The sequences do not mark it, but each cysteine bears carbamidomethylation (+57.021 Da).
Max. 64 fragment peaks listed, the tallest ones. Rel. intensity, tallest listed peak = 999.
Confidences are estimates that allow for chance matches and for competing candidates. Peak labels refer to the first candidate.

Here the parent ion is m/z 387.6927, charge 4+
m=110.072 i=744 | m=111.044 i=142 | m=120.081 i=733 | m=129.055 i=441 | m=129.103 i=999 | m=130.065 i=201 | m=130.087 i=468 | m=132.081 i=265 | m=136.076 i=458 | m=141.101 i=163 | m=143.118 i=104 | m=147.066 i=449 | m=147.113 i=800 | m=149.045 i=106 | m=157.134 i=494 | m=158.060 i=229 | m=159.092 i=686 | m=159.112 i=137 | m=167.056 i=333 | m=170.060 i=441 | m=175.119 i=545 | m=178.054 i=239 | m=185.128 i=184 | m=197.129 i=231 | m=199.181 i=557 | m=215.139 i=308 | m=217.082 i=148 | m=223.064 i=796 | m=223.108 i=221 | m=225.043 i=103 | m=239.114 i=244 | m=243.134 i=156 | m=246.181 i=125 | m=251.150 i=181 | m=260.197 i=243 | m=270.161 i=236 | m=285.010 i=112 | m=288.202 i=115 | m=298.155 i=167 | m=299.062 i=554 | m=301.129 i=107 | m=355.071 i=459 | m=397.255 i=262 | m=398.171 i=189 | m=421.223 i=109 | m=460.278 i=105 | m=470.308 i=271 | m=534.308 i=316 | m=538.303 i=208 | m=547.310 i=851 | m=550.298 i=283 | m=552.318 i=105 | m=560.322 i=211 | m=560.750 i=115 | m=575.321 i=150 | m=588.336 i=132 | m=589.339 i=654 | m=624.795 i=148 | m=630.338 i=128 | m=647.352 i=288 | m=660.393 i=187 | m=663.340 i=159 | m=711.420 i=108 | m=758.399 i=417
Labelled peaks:
immonium H 110.07
y1-H2O 129.10
y1-NH3 130.09
immonium Y 136.08
y1 147.11
immonium W 159.09
y2 260.20
y3 397.26
y4 560.32
y9 2+ 560.75
y10 2+ 624.80
y5 647.35
Sequence: LWKDEDNSYHLK
Confidence: 90%
Other contenders: LWKDDDNTYHLK, 10%
Modified residues: none; Theoretical neutral mass: 1546.7416 Da; Mass error: +0.1 ppm; Intensity explained: 27%; Bond coverage: 7 of 11

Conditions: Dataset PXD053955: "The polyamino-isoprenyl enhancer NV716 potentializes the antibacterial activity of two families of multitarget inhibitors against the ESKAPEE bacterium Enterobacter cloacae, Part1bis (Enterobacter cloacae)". Material from Enterobacter cloacae was analysed. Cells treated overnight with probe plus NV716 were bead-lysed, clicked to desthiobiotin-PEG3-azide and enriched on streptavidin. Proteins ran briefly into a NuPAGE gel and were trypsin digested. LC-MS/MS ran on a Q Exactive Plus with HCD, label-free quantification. Conditions of this sample: strain: ATCC 23355; material: cell lysate; extract: streptavidin enrichment of click-labelled proteins. Protease for the digest: trypsin. Tandem mass spectra were obtained on Q Exactive Plus. Multiply charged fragments may be listed at their singly charged m/z, since the data were charge-deconvoluted.